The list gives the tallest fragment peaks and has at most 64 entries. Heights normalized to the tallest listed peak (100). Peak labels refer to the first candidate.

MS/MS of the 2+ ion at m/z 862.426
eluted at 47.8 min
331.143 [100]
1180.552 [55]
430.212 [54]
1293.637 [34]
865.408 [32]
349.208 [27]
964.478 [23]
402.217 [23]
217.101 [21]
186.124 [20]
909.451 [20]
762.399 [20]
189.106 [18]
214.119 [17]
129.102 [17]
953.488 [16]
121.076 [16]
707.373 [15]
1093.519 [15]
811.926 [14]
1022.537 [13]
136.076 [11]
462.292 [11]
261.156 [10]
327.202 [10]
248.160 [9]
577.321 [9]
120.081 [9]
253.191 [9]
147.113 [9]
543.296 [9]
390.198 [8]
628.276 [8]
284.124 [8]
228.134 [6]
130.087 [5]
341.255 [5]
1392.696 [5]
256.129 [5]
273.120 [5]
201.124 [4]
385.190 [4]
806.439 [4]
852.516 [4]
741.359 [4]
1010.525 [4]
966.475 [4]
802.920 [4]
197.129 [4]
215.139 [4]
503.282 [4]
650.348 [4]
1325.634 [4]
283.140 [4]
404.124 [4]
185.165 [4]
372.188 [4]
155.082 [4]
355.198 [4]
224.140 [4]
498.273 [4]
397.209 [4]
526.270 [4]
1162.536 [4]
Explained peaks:
mz,ion
147.11,y1 +K
261.16,y3 +GG
390.20,y4 +E
503.28,y5 +L
650.35,y6 +F
707.37,y7 +G
806.44,y8 +V
909.45,y9 +C
1022.54,y10 +I
129.10,y1-18
130.09,y1-17
186.12,y2-18
372.19,y4-18
120.08,immonium F
Match: GQITGNMICVGFLEGGK, probability 0.90
Modifications: none
Elemental formula: C74H122N20O23S2
Intensity explained: 18%
Bond coverage: 9 of 16
Protein: Trypsin (P00761)
Residues the ladder does not order: G1-M7

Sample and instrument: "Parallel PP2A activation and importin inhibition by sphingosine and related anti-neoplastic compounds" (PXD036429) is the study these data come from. In terms of species, the sample is from Mus musculus. Sample conditions: material: recombinant PPP2R1A protein; treatment: 893-diazirine UV crosslinking; dose: 10 µM probe. Cleaved with trypsin. The mass spectrometer used was Q Exactive HF, with HCD as the fragmentation method.